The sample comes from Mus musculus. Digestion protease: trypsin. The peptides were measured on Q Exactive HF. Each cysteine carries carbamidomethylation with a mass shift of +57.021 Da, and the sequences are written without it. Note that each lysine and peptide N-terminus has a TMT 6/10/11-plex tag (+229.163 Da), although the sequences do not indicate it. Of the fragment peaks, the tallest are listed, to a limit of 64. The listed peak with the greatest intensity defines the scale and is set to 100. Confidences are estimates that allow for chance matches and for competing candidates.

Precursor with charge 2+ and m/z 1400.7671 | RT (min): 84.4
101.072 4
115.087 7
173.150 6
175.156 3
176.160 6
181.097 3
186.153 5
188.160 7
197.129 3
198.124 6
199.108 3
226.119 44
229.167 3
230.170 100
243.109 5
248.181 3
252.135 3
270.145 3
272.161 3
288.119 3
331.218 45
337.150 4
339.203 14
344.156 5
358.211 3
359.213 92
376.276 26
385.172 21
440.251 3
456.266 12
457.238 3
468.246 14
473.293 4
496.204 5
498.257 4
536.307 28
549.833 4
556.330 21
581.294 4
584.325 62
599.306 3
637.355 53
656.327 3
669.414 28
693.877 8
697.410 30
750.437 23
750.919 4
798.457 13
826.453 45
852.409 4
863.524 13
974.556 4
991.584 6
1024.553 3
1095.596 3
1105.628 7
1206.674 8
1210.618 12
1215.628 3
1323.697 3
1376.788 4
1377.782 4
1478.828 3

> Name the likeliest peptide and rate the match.
EPQIEPTADLTGITNQLITCK - 99%

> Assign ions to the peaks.
imm Q = 101.072; internal-PT-H2O = 181.097; internal-PQ-CO = 198.124; internal-PT = 199.108; internal-PQ = 226.119; tag ion = 230.170; internal-NQ = 243.109; internal-PTA-H2O = 252.135; internal-PTA = 270.145; internal-LTG = 272.161; internal-TAD = 288.119; a1 = 331.218; internal-PQI = 339.203; internal-TNQ = 344.156; b1 = 359.213; y1 = 376.276; internal-PTAD = 385.172; b2 = 456.266; internal-ITNQ = 457.238; internal-PQIE = 468.246; internal-PTADL = 498.257; y2 = 536.307; a3 = 556.330; b3 = 584.325; internal-PTADLT = 599.306; y3 = 637.355; a4 = 669.414; b4 = 697.410; y4 = 750.437; a5 = 798.457; b5 = 826.453; y5 = 863.524; y6-NH3 = 974.556; y6 = 991.584; b7 = 1024.553; b8 = 1095.596; y7 = 1105.628; y8 = 1206.674; b9 = 1210.618; b10 = 1323.697; y10 = 1376.788; y10 iso1 = 1377.782

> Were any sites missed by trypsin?
No.

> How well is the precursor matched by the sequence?
+3.7 ppm, based on a calculated m/z of 1400.7620.

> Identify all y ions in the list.
y1, y2, y3, y4, y5, y6, y7, y8 and y10.